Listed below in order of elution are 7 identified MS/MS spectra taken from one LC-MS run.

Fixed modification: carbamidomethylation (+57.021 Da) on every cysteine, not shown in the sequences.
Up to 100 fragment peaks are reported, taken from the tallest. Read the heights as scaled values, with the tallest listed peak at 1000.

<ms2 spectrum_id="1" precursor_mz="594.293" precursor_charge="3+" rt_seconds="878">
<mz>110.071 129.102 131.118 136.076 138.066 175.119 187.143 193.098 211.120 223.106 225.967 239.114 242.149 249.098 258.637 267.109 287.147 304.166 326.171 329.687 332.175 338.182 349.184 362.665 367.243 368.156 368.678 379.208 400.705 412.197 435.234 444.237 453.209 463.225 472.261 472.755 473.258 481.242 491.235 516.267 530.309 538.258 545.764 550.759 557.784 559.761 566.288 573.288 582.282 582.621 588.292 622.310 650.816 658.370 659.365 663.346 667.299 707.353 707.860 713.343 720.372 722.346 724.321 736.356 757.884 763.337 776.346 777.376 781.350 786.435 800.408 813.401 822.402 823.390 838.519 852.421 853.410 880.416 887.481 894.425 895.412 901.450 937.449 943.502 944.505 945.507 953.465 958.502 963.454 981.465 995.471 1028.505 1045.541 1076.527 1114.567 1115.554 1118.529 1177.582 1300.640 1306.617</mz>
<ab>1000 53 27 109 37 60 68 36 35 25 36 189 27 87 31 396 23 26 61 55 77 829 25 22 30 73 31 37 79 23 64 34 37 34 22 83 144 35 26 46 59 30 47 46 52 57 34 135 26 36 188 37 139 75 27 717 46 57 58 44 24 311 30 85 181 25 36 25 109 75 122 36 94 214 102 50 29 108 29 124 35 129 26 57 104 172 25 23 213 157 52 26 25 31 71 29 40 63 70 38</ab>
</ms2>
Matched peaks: 110.071 is immonium H; 136.076 is immonium Y; 175.119 is y1; 239.114 is a2; 249.098 is b2-H2O; 267.109 is b2; 326.171 is PID internal; 332.175 is y5 2+; 338.182 is y2; 362.665 is b7 2+; 368.156 is b3; 400.705 is y6 2+; 435.234 is VTHP internal; 453.209 is y3; 463.225 is b4-H2O; 481.242 is b4; 491.235 is b10 2+; 538.258 is b5; 550.759 is b11-H2O 2+; 557.784 is y10 2+; 559.761 is b11 2+; 566.288 is y4; 588.292 is p-H2O 3+; 622.310 is y11 2+; 650.816 is y12 2+; 663.346 is y5; 667.299 is b6; 707.353 is y13 2+; 707.860 is y13 2+ iso1; 713.343 is b14-H2O 2+; 722.346 is b14 2+; 724.321 is b7; 757.884 is y14 2+; 763.337 is b8-H2O; 781.350 is b8; 800.408 is y6; 813.401 is y15-H2O 2+; 822.402 is y15 2+; 852.421 is a9; 880.416 is b9; 901.450 is y7; 953.465 is a10; 963.454 is b10-H2O; 981.465 is b10; 1114.567 is y10; 1118.529 is b11; 1300.640 is y12
Peptide: HETIGEGGVTHPIDYR (almost certain, 99%)
Calculated monoisotopic mass: 1779.8540 Da | Bond coverage: 15 of 15 | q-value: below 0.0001 | Order not shown by the fragments: none
Looks chimeric with: RPIYQQTASYGHFGR (3+), giving 367.243 is b3; 379.208 is y3; 516.267 is y4; 530.309 is b4; 573.288 is y5; 658.370 is b5; 736.356 is y6; 823.390 is y7; 894.425 is y8; 995.471 is y9; 1045.541 is b9

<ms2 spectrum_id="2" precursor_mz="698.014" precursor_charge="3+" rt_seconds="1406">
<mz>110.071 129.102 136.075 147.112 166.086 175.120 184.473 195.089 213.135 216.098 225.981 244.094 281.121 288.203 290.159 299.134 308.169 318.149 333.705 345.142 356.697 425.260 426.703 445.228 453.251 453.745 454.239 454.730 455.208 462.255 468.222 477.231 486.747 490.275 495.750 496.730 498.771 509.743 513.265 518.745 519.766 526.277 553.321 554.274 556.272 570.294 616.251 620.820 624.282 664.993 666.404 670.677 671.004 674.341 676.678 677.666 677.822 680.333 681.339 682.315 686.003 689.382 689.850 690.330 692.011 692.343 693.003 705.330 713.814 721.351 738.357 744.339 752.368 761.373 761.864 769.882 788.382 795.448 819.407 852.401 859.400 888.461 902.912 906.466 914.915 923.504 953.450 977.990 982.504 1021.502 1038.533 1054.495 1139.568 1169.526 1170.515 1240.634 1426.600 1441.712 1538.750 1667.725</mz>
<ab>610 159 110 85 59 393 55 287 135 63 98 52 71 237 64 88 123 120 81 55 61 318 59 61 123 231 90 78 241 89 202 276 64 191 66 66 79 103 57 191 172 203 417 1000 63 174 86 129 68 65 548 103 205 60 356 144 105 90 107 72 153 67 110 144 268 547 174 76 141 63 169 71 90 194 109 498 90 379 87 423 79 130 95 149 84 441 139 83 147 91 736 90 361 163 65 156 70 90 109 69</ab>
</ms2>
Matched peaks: 110.071 is immonium H; 175.120 is y1; 195.089 is b2; 213.135 is y3 2+; 216.098 is NT internal; 244.094 is DQ internal; 288.203 is y2; 290.159 is b3-H2O; 299.134 is PSN internal; 308.169 is b3; 318.149 is GLM[Oxidation] internal; 333.705 is y5 2+; 345.142 is TDQ internal; 425.260 is y3; 426.703 is b8 2+; 453.251 is y7-H2O 2+; 453.745 is y7-NH3 2+; 455.208 is b4; 462.255 is y7 2+; 468.222 is b9-H2O 2+; 477.231 is b9 2+; 490.275 is b5-CH4SO; 518.745 is b10-H2O 2+; 519.766 is y8 2+; 526.277 is a5; 553.321 is y4; 554.274 is b5; 570.294 is y9 2+; 620.820 is y10 2+; 666.404 is y5; 676.678 is p-CH4SO 3+; 692.011 is p-H2O 3+; 692.343 is p-NH3 3+; 713.814 is b13 2+; 721.351 is y12 2+; 738.357 is b7; 761.373 is y13-NH3 2+; 769.882 is y13 2+; 795.448 is y6; 819.407 is y14 2+; 852.401 is b8; 902.912 is b16 2+; 906.466 is y7-NH3; 923.504 is y7; 953.450 is b9; 977.990 is y17 2+; 1021.502 is y8-NH3; 1038.533 is y8; 1054.495 is b10; 1139.568 is y9; 1169.526 is b11; 1240.634 is y10; 1426.600 is b13; 1441.712 is y12; 1538.750 is y13
Peptide: HGLM[Oxidation]VPSNTTDQELQHIR (almost certain, 99%)
Calculated monoisotopic mass: 2091.0167 Da | Bond coverage: 17 of 17 | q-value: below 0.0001 | Organism: Scophthalmus maximus | Order not shown by the fragments: none

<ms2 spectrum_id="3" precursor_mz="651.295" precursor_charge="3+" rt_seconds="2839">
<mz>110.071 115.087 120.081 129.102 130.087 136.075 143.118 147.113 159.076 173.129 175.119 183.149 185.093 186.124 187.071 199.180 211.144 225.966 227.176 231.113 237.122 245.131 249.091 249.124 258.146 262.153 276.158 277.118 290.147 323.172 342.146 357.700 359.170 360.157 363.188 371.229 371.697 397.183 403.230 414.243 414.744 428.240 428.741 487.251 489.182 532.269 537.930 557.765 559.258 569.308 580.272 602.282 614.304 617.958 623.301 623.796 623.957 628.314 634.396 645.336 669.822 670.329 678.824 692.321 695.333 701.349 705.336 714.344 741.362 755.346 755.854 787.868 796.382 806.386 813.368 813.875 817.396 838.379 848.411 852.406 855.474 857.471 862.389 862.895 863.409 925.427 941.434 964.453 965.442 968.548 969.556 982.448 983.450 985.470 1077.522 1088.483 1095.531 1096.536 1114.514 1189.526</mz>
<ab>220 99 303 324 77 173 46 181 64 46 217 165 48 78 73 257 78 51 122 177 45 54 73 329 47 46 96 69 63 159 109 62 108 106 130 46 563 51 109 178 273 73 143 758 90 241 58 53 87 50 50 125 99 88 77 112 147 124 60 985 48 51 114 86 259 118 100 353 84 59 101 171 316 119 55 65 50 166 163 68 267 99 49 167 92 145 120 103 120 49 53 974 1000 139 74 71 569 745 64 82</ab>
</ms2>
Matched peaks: 110.071 is immonium H; 120.081 is immonium F; 129.102 is y1-H2O; 130.087 is y1-NH3; 147.113 is y1; 249.124 is a2; 258.146 is y2-H2O; 276.158 is y2; 277.118 is b2; 360.157 is b3-H2O; 487.251 is y4; 557.765 is y9 2+; 559.258 is y14 3+; 602.282 is y5; 614.304 is y10 2+; 669.822 is y11-H2O 2+; 670.329 is y11-H2O 2+ iso1; 678.824 is y11 2+; 701.349 is y6; 705.336 is y12-H2O 2+; 714.344 is y12 2+; 787.868 is y13 2+; 838.379 is b7; 848.411 is y7; 985.470 is y8; 1114.514 is y9
Peptide: EFTM[Oxidation]AEIEHFVDPNEK (almost certain, 99%)
Calculated monoisotopic mass: 1950.8669 Da | Bond coverage: 13 of 15 | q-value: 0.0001 | Order not shown by the fragments: E1-F2, P13-N14
Looks chimeric with: TGKPFNPLLGETYELDR (3+), giving 159.076 is b2; 175.119 is y1; 290.147 is y2; 403.230 is y3; 532.269 is y4; 645.336 is b6; 695.333 is y5; 796.382 is y6; 855.474 is b8; 925.427 is y7; 982.448 is y8; 1095.531 is y9

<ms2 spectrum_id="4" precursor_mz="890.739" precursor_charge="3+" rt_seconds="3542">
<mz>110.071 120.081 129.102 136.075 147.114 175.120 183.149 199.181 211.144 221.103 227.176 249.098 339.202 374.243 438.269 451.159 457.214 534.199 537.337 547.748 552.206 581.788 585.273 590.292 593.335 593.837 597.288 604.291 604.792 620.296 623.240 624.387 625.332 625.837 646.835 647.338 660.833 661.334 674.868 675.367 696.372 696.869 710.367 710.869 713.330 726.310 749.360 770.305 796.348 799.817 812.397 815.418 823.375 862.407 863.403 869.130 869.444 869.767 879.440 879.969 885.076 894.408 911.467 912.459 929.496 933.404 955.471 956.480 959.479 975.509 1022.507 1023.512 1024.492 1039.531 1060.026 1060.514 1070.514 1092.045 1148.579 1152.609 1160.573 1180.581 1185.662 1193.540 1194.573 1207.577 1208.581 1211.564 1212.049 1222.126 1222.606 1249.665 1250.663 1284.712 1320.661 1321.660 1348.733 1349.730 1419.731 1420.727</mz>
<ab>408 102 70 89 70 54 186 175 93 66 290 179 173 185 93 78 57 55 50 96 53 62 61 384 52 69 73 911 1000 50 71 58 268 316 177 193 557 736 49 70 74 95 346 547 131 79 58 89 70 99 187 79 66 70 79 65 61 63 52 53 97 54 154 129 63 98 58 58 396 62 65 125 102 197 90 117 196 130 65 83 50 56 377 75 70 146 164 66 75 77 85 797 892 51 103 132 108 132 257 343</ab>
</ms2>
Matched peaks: 110.071 is immonium H; 120.081 is immonium F; 175.120 is y1; 221.103 is a2; 249.098 is b2; 451.159 is b4; 534.199 is b5-H2O; 552.206 is b5; 620.296 is y4; 623.240 is b6; 726.310 is b13 2+; 770.305 is b7; 799.817 is b14 2+; 823.375 is y12 2+; 862.407 is y14-CH4SO 2+; 885.076 is p-NH3 3+; 894.408 is y14 2+; 959.479 is y7; 1024.492 is y16 2+; 1211.564 is y20 2+
Peptide: [Gln->pyro-Glu]-QHSDTAFIAAHCEM[Oxidation]IPIEWVCR (highly likely, 90%)
Calculated monoisotopic mass: 2669.1825 Da | Bond coverage: 12 of 21 | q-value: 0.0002 | Order not shown by the fragments: Q1-H2, S3-D4, H11-E13, P16-E18, W19-C21
Looks chimeric with: ILFLHSEDDHLVPIQVVQQM[Oxidation]YK (3+), giving 147.114 is y1; 227.176 is b2; 374.243 is b3; 457.214 is y3; 585.273 is y4; 624.387 is b5; 713.330 is y5; 812.397 is y6; 911.467 is y7; 1039.531 is y8; 1070.514 is b9; 1152.609 is y9; 1207.577 is b10; 1249.665 is y10; 1320.661 is b11; 1348.733 is y11; 1419.731 is b12

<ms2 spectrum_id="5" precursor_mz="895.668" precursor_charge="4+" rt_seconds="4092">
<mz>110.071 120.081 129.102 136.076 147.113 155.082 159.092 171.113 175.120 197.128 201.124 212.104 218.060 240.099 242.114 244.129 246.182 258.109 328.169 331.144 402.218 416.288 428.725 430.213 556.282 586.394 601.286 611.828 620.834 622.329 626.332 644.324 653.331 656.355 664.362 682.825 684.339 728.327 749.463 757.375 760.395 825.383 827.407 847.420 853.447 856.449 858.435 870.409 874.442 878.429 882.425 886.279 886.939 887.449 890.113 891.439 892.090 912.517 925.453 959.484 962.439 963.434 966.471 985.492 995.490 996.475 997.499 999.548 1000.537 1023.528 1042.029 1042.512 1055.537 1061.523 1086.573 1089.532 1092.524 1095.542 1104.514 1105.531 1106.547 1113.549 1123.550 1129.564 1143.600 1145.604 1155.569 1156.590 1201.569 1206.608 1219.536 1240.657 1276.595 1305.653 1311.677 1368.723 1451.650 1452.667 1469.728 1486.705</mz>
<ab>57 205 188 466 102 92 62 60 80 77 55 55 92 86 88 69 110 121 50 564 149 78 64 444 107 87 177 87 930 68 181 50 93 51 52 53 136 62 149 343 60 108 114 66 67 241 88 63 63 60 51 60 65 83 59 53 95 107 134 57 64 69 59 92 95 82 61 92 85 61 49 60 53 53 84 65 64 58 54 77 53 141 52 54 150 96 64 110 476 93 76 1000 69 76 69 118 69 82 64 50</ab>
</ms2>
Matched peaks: 129.102 is y1-H2O; 136.076 is immonium Y; 147.113 is y1; 155.082 is PG internal; 171.113 is GL internal; 197.128 is VP internal; 218.060 is b2; 240.099 is EQ-H2O internal; 242.114 is PGS internal; 246.182 is y2; 258.109 is EQ internal; 328.169 is PVM internal; 331.144 is b3; 402.218 is a4; 416.288 is y4; 430.213 is b4; 556.282 is PVMVE internal; 586.394 is y6; 611.828 is y12-H2O 2+; 620.834 is y12 2+; 626.332 is b6; 656.355 is y13 2+; 684.339 is PVMVEQ internal; 749.463 is y7; 757.375 is b7; 856.449 is b8; 912.517 is y8; 966.471 is y19 2+; 985.492 is b9; 999.548 is y9; 1086.573 is y10; 1095.542 is b10-H2O; 1113.549 is b10; 1143.600 is y11; 1240.657 is y12; 1276.595 is b11; 1311.677 is y13; 1368.723 is y14
Peptide: CGLVPVMVEQYDQEQCSSTGAPGSSYYAVAVVK (almost certain, 99%)
Calculated monoisotopic mass: 3578.6368 Da | Bond coverage: 22 of 32 | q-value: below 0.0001 | Order not shown by the fragments: C1-G2, P5-V6, D12-E14, Q15-T19, A28-V29, A30-V31

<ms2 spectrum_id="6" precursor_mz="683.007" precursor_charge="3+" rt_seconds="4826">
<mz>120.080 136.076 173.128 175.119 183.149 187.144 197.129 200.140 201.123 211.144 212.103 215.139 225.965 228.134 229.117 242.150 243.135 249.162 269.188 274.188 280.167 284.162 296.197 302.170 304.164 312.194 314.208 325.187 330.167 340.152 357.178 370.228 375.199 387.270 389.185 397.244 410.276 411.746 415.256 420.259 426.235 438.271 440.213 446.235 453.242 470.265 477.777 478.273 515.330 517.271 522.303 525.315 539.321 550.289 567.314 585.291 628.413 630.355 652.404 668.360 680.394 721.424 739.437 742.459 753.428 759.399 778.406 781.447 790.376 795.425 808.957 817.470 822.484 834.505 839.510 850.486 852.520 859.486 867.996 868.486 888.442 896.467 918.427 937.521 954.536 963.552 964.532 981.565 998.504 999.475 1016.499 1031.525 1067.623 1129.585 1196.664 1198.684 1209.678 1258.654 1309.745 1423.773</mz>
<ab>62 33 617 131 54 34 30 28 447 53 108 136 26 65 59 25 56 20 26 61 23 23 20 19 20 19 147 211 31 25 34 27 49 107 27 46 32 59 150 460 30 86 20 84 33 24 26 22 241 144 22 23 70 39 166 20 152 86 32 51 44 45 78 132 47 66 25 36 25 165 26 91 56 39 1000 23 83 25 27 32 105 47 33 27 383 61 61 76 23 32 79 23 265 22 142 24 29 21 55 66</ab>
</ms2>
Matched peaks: 173.128 is a2; 175.119 is y1; 201.123 is b2; 302.170 is a3; 304.164 is y2; 330.167 is b3; 375.199 is y3; 389.185 is LM[Oxidation]Q internal; 446.235 is y4; 517.271 is y5; 630.355 is y6; 759.399 is y7; 790.376 is b7; 888.442 is y8; 918.427 is b8; 998.504 is y9-H2O; 999.475 is y9-NH3; 1016.499 is y9; 1129.585 is y10
Peptide: SLEAELM[Oxidation]QLQEELAAAER (almost certain, 99%)
Calculated monoisotopic mass: 2045.9939 Da | Bond coverage: 13 of 17 | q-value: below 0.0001 | Order not shown by the fragments: S1-L2, A4-M7
Looks chimeric with: SLLTPLNLEIDPNIQIVR (3+), giving 274.188 is y2; 314.208 is b3; 387.270 is y3; 415.256 is b4; 515.330 is y4; 628.413 is y5; 739.437 is b7; 742.459 is y6; 839.510 is y7; 852.520 is b8; 954.536 is y8; 981.565 is b9; 1067.623 is y9; 1196.664 is y10; 1209.678 is b11; 1309.745 is y11

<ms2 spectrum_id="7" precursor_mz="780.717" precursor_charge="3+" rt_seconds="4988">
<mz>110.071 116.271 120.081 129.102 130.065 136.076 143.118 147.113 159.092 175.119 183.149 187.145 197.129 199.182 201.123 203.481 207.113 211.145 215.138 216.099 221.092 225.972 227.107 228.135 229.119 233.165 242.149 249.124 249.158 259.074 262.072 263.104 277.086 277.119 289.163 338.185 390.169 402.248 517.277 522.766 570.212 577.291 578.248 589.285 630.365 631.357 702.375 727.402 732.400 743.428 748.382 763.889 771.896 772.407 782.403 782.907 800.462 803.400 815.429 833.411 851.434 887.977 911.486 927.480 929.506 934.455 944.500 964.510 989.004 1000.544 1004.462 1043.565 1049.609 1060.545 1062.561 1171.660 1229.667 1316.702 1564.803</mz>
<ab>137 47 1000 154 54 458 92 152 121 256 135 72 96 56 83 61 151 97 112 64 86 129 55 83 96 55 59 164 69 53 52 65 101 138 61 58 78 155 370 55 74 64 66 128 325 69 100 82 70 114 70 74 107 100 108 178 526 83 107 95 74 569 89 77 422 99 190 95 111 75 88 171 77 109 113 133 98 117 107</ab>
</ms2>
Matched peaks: 120.081 is immonium F; 175.119 is y1; 249.124 is a2; 277.119 is b2; 289.163 is y2; 390.169 is IM[Oxidation]E internal; 402.248 is y3; 517.277 is y4; 630.365 is y5; 743.428 is y6; 800.462 is y7; 911.486 is y8-H2O; 929.506 is y8; 989.004 is y17 2+; 1004.462 is b9-H2O
Peptide: FESEDLTSIM[Oxidation]ELEGLLDINR (almost certain, 99%)
Calculated monoisotopic mass: 2339.1203 Da | Bond coverage: 10 of 19 | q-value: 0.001 | Order not shown by the fragments: F1-E2, E4-L12

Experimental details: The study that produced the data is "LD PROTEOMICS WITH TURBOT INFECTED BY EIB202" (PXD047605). The biological source of the sample is Scophthalmus maximus. Cleaved with trypsin. Fragmentation by HCD; spectra measured on Q Exactive HF.